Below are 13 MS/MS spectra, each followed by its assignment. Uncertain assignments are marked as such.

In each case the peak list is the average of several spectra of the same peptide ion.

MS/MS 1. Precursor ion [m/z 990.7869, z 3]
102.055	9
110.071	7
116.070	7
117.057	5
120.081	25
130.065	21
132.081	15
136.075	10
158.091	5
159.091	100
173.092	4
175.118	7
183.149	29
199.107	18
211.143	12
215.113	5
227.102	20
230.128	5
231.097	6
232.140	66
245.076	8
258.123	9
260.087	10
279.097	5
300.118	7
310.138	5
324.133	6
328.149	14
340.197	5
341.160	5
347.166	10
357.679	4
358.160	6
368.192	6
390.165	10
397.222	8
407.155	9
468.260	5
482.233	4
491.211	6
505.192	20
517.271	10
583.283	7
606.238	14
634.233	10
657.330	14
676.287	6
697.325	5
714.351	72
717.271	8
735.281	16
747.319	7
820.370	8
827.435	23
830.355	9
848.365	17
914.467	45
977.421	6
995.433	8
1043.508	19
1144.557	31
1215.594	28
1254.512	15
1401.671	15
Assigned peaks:
102.06,immonium E
120.08,immonium F
136.08,immonium Y
158.09,y(1)-NH3+
159.09,immonium W
173.09,int AT
175.12,y(1)+
183.15,int PI-CO
199.11,b(2)+
211.14,int PI
215.11,y(2)-NH3+
227.10,int PE
230.13,int WA-CO
231.10,int TE
232.14,y(2)+
245.08,int DE
258.12,int WA
260.09,int SGD
279.10,int YD
310.14,b(3)-H2O+
328.15,b(3)+
347.17,y(3)+
358.16,int DEL
390.17,int PEY
397.22,int PIW
407.16,int FSGD
468.26,int PIWA
491.21,b(4)+
505.19,int PEYD
517.27,y(5)+
606.24,b(5)+
634.23,int PEYDE
717.27,b(6)-H2O+
735.28,b(6)+
747.32,int PEYDEL
820.37,a(7)+
830.36,b(7)-H2O+
848.37,b(7)+
977.42,b(8)-H2O+
995.43,b(8)+
1254.51,b(11)+
Shortlist:
* TPEYDELFSGDPIWATESIGGM[Carbamidomethyl]GLDGR	favoured, 80%
* TPEYDELFSGDPIWATE[Carbamidomethyl]SIGGMGLDGR	outside chance, 10%
Too few site-determining ions to place the modification firmly.
Taxon: Escherichia coli

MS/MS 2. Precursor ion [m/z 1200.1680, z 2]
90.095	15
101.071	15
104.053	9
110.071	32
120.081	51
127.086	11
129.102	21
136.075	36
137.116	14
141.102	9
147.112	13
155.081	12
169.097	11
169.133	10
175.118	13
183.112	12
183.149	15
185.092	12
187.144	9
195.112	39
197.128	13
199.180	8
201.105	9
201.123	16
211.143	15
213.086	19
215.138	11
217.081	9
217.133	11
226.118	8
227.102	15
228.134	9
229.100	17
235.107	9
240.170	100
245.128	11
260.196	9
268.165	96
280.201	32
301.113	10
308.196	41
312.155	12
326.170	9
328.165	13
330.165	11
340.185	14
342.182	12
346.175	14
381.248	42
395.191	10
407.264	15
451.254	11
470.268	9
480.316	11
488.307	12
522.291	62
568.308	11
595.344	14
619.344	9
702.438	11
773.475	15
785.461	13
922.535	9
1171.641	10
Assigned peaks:
104.05,immonium M
129.10,y(1)-H2O+
147.11,y(1)+
260.20,y(2)+
488.31,y(4)+
702.44,y(6)+
773.48,y(7)+
Shortlist:
* MALIVDPM[Carbamidomethyl]LATGGSVIATIDLLK	uncertain, 50%

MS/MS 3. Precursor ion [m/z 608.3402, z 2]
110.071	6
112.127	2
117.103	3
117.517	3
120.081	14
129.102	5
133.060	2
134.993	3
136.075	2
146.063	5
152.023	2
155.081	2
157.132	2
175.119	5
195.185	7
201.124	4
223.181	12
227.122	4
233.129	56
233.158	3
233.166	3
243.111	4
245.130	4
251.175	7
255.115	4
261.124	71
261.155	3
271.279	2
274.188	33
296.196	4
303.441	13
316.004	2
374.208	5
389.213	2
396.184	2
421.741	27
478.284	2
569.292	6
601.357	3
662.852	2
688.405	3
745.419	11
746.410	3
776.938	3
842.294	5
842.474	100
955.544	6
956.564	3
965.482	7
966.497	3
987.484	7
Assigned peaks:
120.08,immonium F
155.08,int PG
175.12,y(1)+
201.12,int SL
233.13,a(2)+
233.17,int FL-CO
243.11,b(2)-H2O+
261.12,b(2)+
261.16,int FL
274.19,y(2)+
374.21,b(3)+
389.21,y(3)+
421.74,y(8)++
478.28,y(9)++
569.29,int PGSLVD
688.41,y(6)+
745.42,y(7)+
746.41,y(7)+ isotope
842.47,y(8)+
Shortlist:
* [Acetyl]-AFLPGSLVDVR	secure, 99%
Modifications: acetylation on the N-terminus
Taxon: Escherichia coli

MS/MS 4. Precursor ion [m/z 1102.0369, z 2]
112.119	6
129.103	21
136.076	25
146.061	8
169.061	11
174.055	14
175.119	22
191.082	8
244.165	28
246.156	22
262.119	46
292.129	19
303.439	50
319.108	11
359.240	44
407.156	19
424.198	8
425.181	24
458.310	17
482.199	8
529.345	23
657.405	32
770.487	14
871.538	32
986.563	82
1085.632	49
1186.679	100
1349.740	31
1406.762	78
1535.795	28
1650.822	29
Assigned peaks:
136.08,immonium Y
175.12,y(1)+
246.16,y(2)+
262.12,b(2)+
292.13,int YQ
359.24,y(3)+
407.16,int YQD
425.18,b(3)+
458.31,y(4)+
482.20,int W[Trp->Kynurenin]YQ
529.35,y(5)+
657.41,y(6)+
770.49,y(7)+
871.54,y(8)+
986.56,y(9)+
1085.63,y(10)+
1186.68,y(11)+
1349.74,y(12)+
1406.76,y(13)+
1535.80,y(14)+
1650.82,y(15)+
Shortlist:
* AW[Trp->Kynurenin]YQDEGYTVDTIQAVLAR	secure, 99%
Modifications: oxidation to kynurenine on W2
Taxon: Escherichia coli

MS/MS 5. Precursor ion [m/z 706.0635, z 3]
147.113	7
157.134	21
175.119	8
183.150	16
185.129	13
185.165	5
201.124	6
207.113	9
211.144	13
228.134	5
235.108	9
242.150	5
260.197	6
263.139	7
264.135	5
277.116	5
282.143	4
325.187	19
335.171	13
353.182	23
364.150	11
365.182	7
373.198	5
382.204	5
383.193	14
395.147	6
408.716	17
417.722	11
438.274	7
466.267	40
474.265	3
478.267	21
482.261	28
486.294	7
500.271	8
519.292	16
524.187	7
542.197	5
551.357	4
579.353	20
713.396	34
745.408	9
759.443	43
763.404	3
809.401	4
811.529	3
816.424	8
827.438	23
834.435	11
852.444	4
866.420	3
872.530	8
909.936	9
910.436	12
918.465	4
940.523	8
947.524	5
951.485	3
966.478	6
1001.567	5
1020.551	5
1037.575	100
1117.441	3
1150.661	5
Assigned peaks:
175.12,y(1)+
264.14,int PPS-H2O
282.14,int PPS
325.19,int QVP
353.18,int PPSA
438.27,int LPLN
466.27,int PPSAL
519.29,y(9)++
579.35,int PPSALL
713.40,y(6)+
827.44,y(7)+
940.52,y(8)+
1020.55,y(9)-NH3+
1037.58,y(9)+
1150.66,y(10)+
Shortlist:
* [Propionamide]-TTQVPPSALLPLNPEQLAR	probable, 90%
Modifications: propionamide on the N-terminus
Taxon: Escherichia coli

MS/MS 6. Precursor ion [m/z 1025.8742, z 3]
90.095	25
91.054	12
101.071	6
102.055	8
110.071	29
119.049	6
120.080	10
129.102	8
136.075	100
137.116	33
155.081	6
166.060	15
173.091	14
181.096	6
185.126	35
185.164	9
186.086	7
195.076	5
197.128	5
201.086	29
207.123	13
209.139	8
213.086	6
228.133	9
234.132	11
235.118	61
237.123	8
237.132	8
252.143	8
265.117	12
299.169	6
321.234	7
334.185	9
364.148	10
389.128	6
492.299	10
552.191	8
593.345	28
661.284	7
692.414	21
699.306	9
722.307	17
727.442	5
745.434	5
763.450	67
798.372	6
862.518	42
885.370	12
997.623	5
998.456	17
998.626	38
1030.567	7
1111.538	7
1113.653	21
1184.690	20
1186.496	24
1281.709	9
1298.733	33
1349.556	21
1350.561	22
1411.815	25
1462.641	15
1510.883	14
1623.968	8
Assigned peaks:
102.06,immonium E
110.07,immonium H
136.08,immonium Y
173.09,a(2)+
201.09,b(2)+
299.17,int LNA
334.19,int PHV
364.15,b(3)+
389.13,int DTGD
699.31,b(6)+
798.37,b(7)+
1186.50,b(11)+
1349.56,b(12)+
1350.56,b(12)+ isotope
1462.64,b(13)+
Shortlist:
* AEYTPHVDTGDYIIVLNADK[Label:13C(6)15N(2)]VAVTGNK[Label:13C(6)15N(2)]R	probable, 90%
Modifications: a heavy SILAC label on K20 and a heavy SILAC label on K27
Taxon: Escherichia coli

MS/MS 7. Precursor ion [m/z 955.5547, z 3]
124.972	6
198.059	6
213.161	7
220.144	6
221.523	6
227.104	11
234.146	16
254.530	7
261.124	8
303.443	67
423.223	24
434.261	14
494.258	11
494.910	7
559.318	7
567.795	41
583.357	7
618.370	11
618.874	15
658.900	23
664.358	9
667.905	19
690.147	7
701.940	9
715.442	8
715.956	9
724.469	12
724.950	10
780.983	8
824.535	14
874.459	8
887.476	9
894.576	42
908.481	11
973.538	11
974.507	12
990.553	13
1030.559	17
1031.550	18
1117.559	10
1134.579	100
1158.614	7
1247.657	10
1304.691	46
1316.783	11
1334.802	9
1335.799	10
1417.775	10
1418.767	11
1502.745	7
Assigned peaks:
213.16,int LV
227.10,int PE
234.15,y(2)+
434.26,y(4)+
567.80,y(10)++
658.90,b(12)-H2O++
667.91,b(12)++
715.44,b(13)-H2O++
715.96,b(13)-H2O++ isotope
724.47,b(6)+
780.98,b(14)++
894.58,b(8)+
908.48,y(8)+
1117.56,y(10)-NH3+
1134.58,y(10)+
1247.66,y(11)+
1304.69,y(12)+
1316.78,b(12)-H2O+
1334.80,b(12)+
1335.80,b(12)+ isotope
1417.78,y(13)+
1418.77,y(13)+ isotope
Shortlist:
* IRELLVVAPELTIIGLPEGNW[Trp->Kynurenin]ITVSK	probable, 90%
Modifications: oxidation to kynurenine on W21
Taxon: Escherichia coli

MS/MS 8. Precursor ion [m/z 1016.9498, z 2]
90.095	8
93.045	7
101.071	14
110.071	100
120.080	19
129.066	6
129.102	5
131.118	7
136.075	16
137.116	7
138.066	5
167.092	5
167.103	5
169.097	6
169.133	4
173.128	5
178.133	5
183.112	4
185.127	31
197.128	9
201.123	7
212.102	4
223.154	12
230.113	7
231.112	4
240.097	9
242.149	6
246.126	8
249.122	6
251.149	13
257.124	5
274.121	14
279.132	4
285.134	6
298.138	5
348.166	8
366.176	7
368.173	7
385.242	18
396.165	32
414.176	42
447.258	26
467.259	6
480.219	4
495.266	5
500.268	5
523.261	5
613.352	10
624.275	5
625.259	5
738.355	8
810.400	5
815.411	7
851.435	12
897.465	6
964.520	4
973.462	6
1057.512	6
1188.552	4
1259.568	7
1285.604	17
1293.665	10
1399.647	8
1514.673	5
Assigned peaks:
110.07,immonium H
120.08,immonium F
136.08,immonium Y
249.12,a(2)+
366.18,int HLD
396.17,b(3)-H2O+
414.18,b(3)+
624.28,b(5)-H2O+
1259.57,y(10)-NH3+
Shortlist:
* EFHLDN[Deamidated]PSQ[Deamidated]YFTDYVR	uncertain, 45%
* EFHLDNPSQ[Deamidated]YFTDYVR[Deamidated]	outside chance, 10%
* EFHLDN[Deamidated]PSQYFTDYVR[Deamidated]	outside chance, 5%
Too few site-determining ions to place the modification firmly.

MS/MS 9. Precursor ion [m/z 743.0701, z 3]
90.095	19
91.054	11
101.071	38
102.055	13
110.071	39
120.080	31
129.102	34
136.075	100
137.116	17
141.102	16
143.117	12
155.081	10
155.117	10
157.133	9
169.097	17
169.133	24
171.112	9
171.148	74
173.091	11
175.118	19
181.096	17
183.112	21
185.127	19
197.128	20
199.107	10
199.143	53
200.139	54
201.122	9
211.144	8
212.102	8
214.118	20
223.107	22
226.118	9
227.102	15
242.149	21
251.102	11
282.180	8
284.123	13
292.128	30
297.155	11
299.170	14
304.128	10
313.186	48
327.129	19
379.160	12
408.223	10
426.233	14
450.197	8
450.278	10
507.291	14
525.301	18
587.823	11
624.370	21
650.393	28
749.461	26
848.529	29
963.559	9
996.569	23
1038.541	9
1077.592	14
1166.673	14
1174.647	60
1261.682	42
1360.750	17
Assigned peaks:
101.07,immonium Q
102.06,immonium E
129.10,y(1)-H2O+
136.08,immonium Y
171.15,a(2)+
199.14,b(2)+
299.17,int NIA
313.19,b(3)+
327.13,int PND
379.16,int SYQ
450.20,int ASYQ
624.37,y(5)-H2O+
1166.67,y(10)+
Shortlist:
* VVNIASYQVSPNDVVSIR[Label:13C(6)15N(4)]EK	uncertain, 60%

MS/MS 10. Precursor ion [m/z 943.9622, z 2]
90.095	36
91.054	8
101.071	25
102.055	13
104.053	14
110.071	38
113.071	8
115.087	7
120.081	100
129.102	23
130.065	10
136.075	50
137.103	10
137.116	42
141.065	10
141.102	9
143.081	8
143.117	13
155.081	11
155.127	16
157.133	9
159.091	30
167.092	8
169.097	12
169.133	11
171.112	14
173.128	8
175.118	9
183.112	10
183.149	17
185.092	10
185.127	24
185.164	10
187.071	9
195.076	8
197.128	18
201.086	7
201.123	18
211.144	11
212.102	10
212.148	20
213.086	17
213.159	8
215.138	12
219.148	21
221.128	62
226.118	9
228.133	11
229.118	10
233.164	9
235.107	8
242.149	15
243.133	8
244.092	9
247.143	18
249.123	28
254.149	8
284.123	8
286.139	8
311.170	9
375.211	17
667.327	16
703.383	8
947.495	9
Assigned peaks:
120.08,immonium F
136.08,immonium Y
159.09,immonium W
221.13,a(2)+
228.13,int GGL
242.15,int GAL
249.12,b(2)+
Shortlist:
* TFLDQ[Deamidated]TGGLWASGALYGK[Deamidated]	uncertain, 60%

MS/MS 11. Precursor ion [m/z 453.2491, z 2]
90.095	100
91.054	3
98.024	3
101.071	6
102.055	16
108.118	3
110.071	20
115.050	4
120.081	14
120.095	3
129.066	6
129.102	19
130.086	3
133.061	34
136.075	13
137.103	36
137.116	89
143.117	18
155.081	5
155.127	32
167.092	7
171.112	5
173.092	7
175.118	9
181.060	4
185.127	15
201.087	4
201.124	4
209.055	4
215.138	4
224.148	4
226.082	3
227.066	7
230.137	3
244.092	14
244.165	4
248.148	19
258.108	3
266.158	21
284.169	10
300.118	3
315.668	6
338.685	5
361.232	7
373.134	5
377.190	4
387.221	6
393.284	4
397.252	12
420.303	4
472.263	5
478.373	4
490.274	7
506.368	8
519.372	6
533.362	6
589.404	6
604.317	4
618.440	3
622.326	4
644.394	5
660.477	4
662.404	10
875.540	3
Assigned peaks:
101.07,immonium Q
102.06,immonium E
137.12,y(1)-H2O+
155.13,y(1)+
226.08,b(2)-H2O+
227.07,b(2)-NH3+
244.09,b(2)+
266.16,y(2)-H2O+
284.17,y(2)+
373.13,b(3)+
387.22,y(6)-NH3++
397.25,y(3)+
533.36,y(4)+
604.32,b(5)-H2O+
622.33,b(5)+
644.39,y(5)-H2O+
662.40,y(5)+
Shortlist:
* DQEK[Label:13C(6)15N(2)]LEK[Label:13C(6)15N(2)]	secure, 99%
Modifications: a heavy SILAC label on K4 and a heavy SILAC label on K7
Taxon: Escherichia coli

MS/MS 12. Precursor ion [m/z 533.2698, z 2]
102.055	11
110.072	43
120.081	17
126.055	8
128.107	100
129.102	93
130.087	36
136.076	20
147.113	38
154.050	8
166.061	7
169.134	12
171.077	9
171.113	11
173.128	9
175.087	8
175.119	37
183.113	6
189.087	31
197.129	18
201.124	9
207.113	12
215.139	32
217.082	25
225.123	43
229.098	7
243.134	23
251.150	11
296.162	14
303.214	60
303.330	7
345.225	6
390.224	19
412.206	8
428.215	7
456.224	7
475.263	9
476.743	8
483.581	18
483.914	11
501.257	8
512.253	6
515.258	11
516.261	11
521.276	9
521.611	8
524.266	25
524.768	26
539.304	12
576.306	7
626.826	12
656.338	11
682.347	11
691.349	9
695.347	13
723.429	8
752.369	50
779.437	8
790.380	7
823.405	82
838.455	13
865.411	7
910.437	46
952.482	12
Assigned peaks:
128.11,a(1)+
136.08,immonium Y
175.12,y(1)+
215.14,a(2)+
225.12,b(2)-H2O+
243.13,b(2)+
296.16,b(3)-H2O+
303.21,y(2)+
412.21,y(8)++
428.22,b(5)+
475.26,y(4)+
524.27,parent-H2O++
524.77,parent-H2O++ isotope
695.35,y(6)+
752.37,y(7)+
823.41,y(8)+
910.44,y(9)+
Shortlist:
* [Acetyl]-ISAGGYGDKR	secure, 99%
Modifications: acetylation on the N-terminus
Taxon: Escherichia coli

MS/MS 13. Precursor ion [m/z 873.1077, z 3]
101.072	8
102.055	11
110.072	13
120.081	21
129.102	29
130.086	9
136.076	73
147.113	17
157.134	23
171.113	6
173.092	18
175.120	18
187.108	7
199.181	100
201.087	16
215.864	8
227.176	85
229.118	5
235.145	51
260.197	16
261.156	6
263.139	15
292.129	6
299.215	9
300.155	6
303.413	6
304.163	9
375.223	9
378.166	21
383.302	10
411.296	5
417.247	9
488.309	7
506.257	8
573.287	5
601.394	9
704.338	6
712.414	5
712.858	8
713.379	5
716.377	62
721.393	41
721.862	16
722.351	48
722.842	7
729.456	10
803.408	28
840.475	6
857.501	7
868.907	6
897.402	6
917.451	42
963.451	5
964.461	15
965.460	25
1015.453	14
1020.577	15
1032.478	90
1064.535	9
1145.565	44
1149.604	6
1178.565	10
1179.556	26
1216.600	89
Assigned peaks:
102.06,immonium E
110.07,immonium H
175.12,y(1)+
199.18,int II-CO
227.18,int II
229.12,int ID
300.16,int AID
304.16,y(2)+
411.30,int IIAI
417.25,y(3)+
573.29,y(10)++
713.38,y(13)-NH3++
716.38,y(6)+
803.41,y(7)+
917.45,y(8)+
1015.45,y(9)-NH3+
1032.48,y(9)+
1145.57,y(10)+
1216.60,y(11)+
Shortlist:
* RNIHHDNC[Carbamidomethyl]KIIAIDNSPAMIER	secure, 99%
Modifications: carbamidomethylation on C8
Taxon: Escherichia coli

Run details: Derived from Escherichia coli. The fragmentation method was HCD.